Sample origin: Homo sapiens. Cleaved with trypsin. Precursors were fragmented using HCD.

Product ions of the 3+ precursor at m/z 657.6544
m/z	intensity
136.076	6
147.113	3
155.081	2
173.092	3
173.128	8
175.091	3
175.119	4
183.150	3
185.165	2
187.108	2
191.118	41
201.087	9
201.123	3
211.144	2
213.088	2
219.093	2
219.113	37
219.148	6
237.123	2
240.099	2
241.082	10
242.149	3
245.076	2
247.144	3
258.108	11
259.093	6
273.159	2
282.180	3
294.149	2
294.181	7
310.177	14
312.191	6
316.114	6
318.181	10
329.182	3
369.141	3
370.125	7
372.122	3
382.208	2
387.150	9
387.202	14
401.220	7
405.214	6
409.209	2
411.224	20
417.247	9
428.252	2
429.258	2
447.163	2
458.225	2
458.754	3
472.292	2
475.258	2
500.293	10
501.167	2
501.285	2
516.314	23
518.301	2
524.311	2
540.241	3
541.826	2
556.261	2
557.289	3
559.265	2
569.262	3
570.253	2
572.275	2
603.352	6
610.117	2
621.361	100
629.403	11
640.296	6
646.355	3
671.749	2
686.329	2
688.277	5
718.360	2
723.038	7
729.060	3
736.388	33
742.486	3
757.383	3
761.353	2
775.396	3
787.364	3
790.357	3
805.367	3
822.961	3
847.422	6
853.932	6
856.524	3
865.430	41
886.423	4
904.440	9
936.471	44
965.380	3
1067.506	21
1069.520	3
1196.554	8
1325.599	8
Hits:
  AFVSIQEEMAEDPLTYK 99%
PTMs: none; Protein: Rho-related BTB domain-containing protein 2 (RHOBTB2, Q9BYZ6); Measured neutral mass: 1969.941 Da; Residues the ladder does not order: A1-F2
Ion assignments: 147.11 y(1), 310.18 y(2), 411.22 y(3), 524.31 y(4), 621.36 y(5), 736.39 y(6), 865.43 y(7), 936.47 y(8), 1067.51 y(9), 1196.55 y(10), 1325.60 y(11), 219.11 b(2), 318.18 b(3), 405.21 b(4), 518.30 b(5), 646.36 b(6), 775.40 b(7), 904.44 b(8), 603.35 y(5)-18, 847.42 y(7)-18, 387.20 b(4)-18, 757.38 b(7)-18, 886.42 b(8)-18, 191.12 a(2), 173.09 internal AE-28, 173.13 internal SI-28, 183.15 internal PL-28, 187.11 internal VS, 201.09 internal AE, 201.12 internal SI, 211.14 internal PL, 213.09 internal DP, 219.15 internal FV-28, 240.10 internal QE-18, 241.08 internal EE-18, 242.15 internal IQ, 245.08 internal ED, 247.14 internal FV, 258.11 internal QE, 259.09 internal EE, 294.18 internal PLT-18, 312.19 internal PLT, 316.11 internal AED, 329.18 internal SIQ, 369.14 internal QEE-18, 387.15 internal QEE, 428.25 internal VSIQ, 458.23 internal SIQE, 475.26 internal PLTY, 136.08 imm. Y